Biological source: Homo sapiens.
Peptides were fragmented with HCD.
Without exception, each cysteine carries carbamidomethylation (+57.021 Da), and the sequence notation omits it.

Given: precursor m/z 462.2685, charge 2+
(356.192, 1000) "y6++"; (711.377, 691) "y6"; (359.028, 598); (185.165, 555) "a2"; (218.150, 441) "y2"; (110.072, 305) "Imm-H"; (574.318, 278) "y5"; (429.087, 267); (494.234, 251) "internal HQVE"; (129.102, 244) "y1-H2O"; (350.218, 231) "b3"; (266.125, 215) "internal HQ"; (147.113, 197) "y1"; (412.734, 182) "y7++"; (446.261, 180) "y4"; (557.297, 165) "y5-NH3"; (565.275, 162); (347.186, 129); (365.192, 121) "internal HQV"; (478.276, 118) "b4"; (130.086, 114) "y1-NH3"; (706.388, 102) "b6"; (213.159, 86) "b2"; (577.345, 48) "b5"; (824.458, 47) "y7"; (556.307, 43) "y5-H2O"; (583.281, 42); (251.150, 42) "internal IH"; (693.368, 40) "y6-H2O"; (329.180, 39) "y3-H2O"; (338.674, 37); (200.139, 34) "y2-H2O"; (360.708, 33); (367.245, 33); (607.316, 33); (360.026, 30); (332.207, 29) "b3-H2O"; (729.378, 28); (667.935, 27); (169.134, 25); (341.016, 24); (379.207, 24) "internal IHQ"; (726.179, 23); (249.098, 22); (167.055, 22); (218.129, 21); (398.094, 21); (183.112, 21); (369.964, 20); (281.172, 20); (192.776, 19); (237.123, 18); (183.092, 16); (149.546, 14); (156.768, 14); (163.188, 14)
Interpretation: VIHQVEAK
Certainty: 99%
PTMs: none
Molecular formula: C41H70N12O12
Calculated mass: 922.5236 Da
Precursor error: -1.3 ppm
Explained intensity: 77%